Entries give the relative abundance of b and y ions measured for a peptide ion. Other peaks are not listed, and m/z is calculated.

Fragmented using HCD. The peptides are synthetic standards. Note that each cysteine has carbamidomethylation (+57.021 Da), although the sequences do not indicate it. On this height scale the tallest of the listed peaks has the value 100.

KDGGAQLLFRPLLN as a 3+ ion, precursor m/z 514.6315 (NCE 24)
133.061	47	y1
244.129	1	b2
246.145	7	y2
279.138	7	b6 2+
335.680	11	b7 2+
358.172	1	b4
380.229	2	y6 2+
392.222	5	b8 2+
429.209	3	b5
436.771	3	y7 2+
456.282	5	y4
465.756	1	b9 2+
493.313	1	y8 2+
543.806	12	b10 2+
557.268	23	b6
592.333	1	b11 2+
612.383	6	y5
648.875	30	b12 2+
649.883	4	y12 2+
670.352	34	b7
705.417	100	b13 2+
759.451	38	y6
783.436	5	b8
872.535	11	y7
930.504	1	b9
985.619	2	y8

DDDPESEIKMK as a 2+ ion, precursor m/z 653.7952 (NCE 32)
147.113	11	y1
231.061	42	b2
278.153	16	y2
346.088	20	b3
406.248	16	y3
432.728	1	y7 2+
481.255	100	y8 2+
519.332	12	y4
538.768	16	y9 2+
572.183	2	b5
596.282	3	y10 2+
648.375	7	y5
659.216	1	b6
735.407	35	y6
788.258	4	b7
864.450	21	y7
901.342	2	b8
961.502	49	y8
1076.529	6	y9
1160.478	2	b10
1191.556	1	y10

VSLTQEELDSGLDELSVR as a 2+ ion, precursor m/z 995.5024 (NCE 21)
175.119	77	y1
274.187	29	y2
361.219	83	y3
529.298	36	b5
603.346	34	y5
718.373	70	y6
787.383	38	b7
831.457	35	y7
845.910	56	y15 2+
888.479	80	y8
900.467	29	b8
902.452	33	y16 2+
975.511	100	y9
1015.494	73	b9
1090.537	99	y10
1203.622	72	y11
1332.664	76	y12
1461.707	78	y13

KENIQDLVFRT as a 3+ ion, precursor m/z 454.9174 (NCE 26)
120.066	1	y1
212.121	2	y3 2+
243.140	1	b4 2+
258.145	3	b2
261.655	9	y4 2+
276.167	4	y2
307.169	7	b5 2+
318.197	3	y5 2+
364.682	13	b6 2+
372.188	12	b3
375.711	1	y6 2+
423.235	100	y3
439.740	2	y7 2+
470.759	1	b8 2+
485.272	23	b4
496.282	1	y8 2+
522.303	94	y4
613.330	5	b5
622.343	1	b10 2+
635.388	13	y5
728.357	52	b6
750.414	26	y6
841.441	14	b7
878.473	1	y7
940.510	1	b8

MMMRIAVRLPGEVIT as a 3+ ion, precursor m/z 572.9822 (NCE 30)
120.066	30	y1
233.150	7	y2
263.088	1	b2
332.161	1	b5 2+
495.264	1	b8 2+
551.806	2	b9 2+
628.843	1	b11 2+
693.364	100	b12 2+
727.929	1	y13 2+
728.419	1	y7
742.899	95	b13 2+
793.449	1	y14 2+
799.441	44	b14 2+

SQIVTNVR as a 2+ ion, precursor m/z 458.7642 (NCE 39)
175.119	35	y1
216.098	100	b2
274.187	6	y2
329.182	6	b3
388.230	9	y3
428.250	2	b4
489.278	42	y4
588.346	79	y5
701.430	80	y6

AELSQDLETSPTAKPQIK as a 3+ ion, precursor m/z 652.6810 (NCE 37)
147.113	9	y1
201.087	77	b2
260.197	11	y2
307.205	1	y5 2+
314.171	8	b3
388.255	3	y3
393.248	2	y7 2+
401.203	3	b4
441.774	23	y8 2+
485.308	100	y4
535.814	4	y10 2+
600.335	3	y11 2+
613.403	14	y5
644.289	2	b6
656.877	3	y12 2+
684.440	11	y6
714.391	2	y13 2+
785.488	9	y7
821.936	1	y15 2+
882.541	40	y8
969.573	16	y9
1070.620	15	y10
1199.663	10	y11
1312.747	2	y12

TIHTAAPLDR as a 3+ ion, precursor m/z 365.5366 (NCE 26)
175.119	19	y1
215.139	2	b2
250.645	100	y4 2+
262.645	7	b5 2+
286.164	3	y5 2+
290.146	23	y2
298.164	3	b6 2+
346.690	6	b7 2+
352.198	14	b3
403.230	53	y3
403.232	53	b8 2+
440.735	4	y8 2+
453.246	10	b4
500.283	90	y4
524.283	23	b5
571.320	4	y5
595.320	24	b6
642.357	2	y6
743.405	3	y7

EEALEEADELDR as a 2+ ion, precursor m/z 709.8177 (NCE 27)
175.119	9	y1
259.092	32	b2
290.146	8	y2
330.130	40	b3
403.230	8	y3
443.214	11	b4
488.715	1	y8 2+
532.273	15	y4
545.257	5	y9 2+
572.256	6	b5
580.775	2	y10 2+
645.296	1	y11 2+
647.299	27	y5
718.337	50	y6
772.336	1	b7
847.379	78	y7
887.363	1	b8
976.422	100	y8
1016.405	1	b9
1089.506	31	y9
1160.543	30	y10
1289.586	1	y11